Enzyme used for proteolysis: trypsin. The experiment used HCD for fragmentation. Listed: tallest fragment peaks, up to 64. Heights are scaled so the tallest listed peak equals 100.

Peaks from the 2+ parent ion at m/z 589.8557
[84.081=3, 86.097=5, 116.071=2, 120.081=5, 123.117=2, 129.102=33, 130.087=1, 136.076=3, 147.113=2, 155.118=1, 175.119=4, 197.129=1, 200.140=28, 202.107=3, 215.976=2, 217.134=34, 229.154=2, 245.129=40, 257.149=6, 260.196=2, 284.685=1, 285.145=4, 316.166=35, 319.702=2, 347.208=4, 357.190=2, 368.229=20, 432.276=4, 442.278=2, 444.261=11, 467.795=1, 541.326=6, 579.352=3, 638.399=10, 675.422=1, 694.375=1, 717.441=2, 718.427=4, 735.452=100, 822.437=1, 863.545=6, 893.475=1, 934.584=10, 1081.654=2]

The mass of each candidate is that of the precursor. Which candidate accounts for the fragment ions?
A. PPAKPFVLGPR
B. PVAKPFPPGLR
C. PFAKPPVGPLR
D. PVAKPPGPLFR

Option C: PFAKPPVGPLR. b and y ions matched to peaks: 4 for A, 5 for B, 15 for C and 4 for D.

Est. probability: 99%
Ion assignments: 84.081 K-NH3 immonium; 86.097 L/I immonium; 120.081 F immonium; 175.119 y1; 197.129 internal PV; 200.140 internal AK; 217.134 a2; 245.129 b2; 316.166 b3; 319.702 y6++; 347.208 internal FAK; 368.229 y7++; 432.276 y8++; 442.278 y4; 444.261 b4; 467.795 y9++; 541.326 y10++; 638.399 y6; 718.427 y7-NH3; 735.452 y7; 863.545 y8; 934.584 y9; 1081.654 y10